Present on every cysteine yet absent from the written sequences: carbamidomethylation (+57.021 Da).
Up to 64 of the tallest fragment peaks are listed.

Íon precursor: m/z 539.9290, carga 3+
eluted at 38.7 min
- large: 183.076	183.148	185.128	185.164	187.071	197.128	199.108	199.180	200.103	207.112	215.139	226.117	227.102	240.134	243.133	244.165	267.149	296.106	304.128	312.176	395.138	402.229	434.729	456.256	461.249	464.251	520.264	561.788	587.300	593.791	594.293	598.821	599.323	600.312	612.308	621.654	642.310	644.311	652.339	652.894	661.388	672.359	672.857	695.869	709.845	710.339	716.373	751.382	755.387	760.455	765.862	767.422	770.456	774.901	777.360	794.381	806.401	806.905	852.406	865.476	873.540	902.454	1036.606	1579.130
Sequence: AQTMFHFISGYTSK
P(correct): 90%
Elemental formula: C74H108N18O21S
Monoisotopic mass: 1616.7657 Da
Error: -0.3 ppm
Matched intensity: 13%
Protein match: Phosphoenolpyruvate carboxykinase (ATP) (CTHT_0044390, G0S935)
Protein positions: 426-439
Neutral mass: 1616.765 Da
Stretches of unproven order: A1-Q2, T3-M4, S9-K14
Annotation: 642.310 y6, 755.387 y7, 902.454 y8, 520.264 y9^2+, 593.791 y10^2+, 709.845 y12^2+, 200.103 b2, 183.076 b2-NH3, 594.293 y10^2+ 13C

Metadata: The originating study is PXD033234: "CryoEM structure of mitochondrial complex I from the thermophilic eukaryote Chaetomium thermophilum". Sample species: Thermochaetoides thermophila. The sample: material: purified mitochondrial complex I. Digested with trypsin. The instrument in this experiment was Orbitrap Fusion Lumos; ions were fragmented by HCD.